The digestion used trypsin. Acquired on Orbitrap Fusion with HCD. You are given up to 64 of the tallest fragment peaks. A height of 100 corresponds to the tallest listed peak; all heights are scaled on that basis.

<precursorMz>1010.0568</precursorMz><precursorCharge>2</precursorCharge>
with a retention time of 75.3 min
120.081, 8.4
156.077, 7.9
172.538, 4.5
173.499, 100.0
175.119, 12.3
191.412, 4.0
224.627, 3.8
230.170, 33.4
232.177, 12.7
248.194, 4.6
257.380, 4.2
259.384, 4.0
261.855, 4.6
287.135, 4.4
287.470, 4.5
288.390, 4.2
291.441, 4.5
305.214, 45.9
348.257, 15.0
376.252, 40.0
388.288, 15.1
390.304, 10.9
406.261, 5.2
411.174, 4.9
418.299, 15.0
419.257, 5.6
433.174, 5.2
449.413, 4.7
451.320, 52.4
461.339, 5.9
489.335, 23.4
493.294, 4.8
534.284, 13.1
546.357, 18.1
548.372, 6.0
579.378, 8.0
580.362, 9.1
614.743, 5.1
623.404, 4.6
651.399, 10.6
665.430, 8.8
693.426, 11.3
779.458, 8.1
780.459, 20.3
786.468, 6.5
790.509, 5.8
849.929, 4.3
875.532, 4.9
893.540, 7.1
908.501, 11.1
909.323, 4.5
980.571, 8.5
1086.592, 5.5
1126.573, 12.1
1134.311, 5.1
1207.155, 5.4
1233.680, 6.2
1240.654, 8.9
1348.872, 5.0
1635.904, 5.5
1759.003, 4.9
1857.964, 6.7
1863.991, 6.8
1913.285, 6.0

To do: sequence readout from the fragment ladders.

The precursor at m/z 1010.0568 with charge 2+ has a neutral mass of 2018.099 Da.

The y series is read from the C-terminus and starts from water plus a proton (19.018):
y1 451.320: +432.302 = K(+304.21)
y2 580.362: +129.042 = E
y3 651.399: +71.037 = A
y4 779.458: +128.059 = Q
y5 908.501: +129.043 = E
y7 1126.573: +218.072 = a gap that fits A + M(+15.99), or M + S (order open)
Beyond the last y ion, up to the whole peptide (MH+): 892.53 = an unresolved gap

In the b series, reading runs from the N-terminus and begins at a proton (1.007):
b1 376.252: +375.245 = A with the terminal +304.21
b2 489.335: +113.083 = L/I
b3 546.357: +57.022 = G
b4 693.426: +147.069 = F
b5 780.459: +87.033 = S
b6 893.540: +113.081 = L/I
b7 980.571: +87.031 = S
b9 1240.654: +260.083 = a gap that fits E + M (order open)

Given the precursor mass, the b ion at 980.571 and the y ion at 908.501 break bonds that are 131.04 apart: M

Sequence matched: (+304.21)-ALGFSISMEQAEK(+304.21) (theoretical mass 2018.100 Da). The mass differences alone cannot distinguish L from I.

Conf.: 99%
Annotated peaks: imm(F) at 120.081; cleaved tag at 305.214; a1 at 348.257; b1 at 376.252; y1 at 451.320; a2 at 461.339; b2 at 489.335; b3 at 546.357; y2 at 580.362; y3 at 651.399; a4 at 665.430; b4 at 693.426; y4 at 779.458; b5 at 780.459; b6-H2O at 875.532; b6 at 893.540; y5 at 908.501; b7 at 980.571; y7 at 1126.573; b9 at 1240.654